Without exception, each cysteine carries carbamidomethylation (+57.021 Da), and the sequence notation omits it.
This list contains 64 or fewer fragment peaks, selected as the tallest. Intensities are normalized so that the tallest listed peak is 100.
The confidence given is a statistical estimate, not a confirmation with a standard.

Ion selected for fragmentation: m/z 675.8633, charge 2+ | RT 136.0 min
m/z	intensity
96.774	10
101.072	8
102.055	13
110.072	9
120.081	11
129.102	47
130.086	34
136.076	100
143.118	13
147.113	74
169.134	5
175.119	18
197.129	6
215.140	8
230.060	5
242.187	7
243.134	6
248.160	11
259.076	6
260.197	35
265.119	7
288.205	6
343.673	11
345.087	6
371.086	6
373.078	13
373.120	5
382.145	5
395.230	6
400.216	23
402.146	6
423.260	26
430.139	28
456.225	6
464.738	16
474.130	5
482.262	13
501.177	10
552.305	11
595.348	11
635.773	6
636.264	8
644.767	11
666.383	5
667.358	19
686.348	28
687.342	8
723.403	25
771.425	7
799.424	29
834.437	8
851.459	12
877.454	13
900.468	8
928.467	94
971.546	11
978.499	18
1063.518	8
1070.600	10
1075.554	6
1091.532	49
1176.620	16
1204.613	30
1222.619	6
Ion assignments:
- y1 +K, 147.113
- y2 +L, 260.197
- y3 +Y, 423.260
- y4 +E, 552.305
- b6^2, 343.673
- b7 +I, 799.424
- b7^2, 400.216
- b8 +E, 928.467
- b8^2, 464.738
- b9 +Y, 1091.532
- b10 +L, 1204.613
- y1-H2O, 129.102
- y1-NH3, 130.086
- y2-H2O, 242.187
- b8-NH3^2, 456.225
- a7, 771.425
- a8, 900.468
- a10, 1176.620
- internal-IE-CO, 215.140
- internal-IE, 243.134
- immonium E, 102.055
- immonium Y, 136.076
Leading candidate: RACLNAIEYLK
Confidence: near certain
Other possibilities: -
Formula: C59H99N17O17S
Bonds covered: 5 of 10
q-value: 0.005
Measured neutral mass: 1349.712 Da

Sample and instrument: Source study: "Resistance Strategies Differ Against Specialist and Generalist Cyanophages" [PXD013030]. Sample conditions: organism: Synechococcus; treatment: cyanophage infection. Cleavage enzyme: trypsin. Note that the data were acquired on Q Exactive with HCD fragmentation.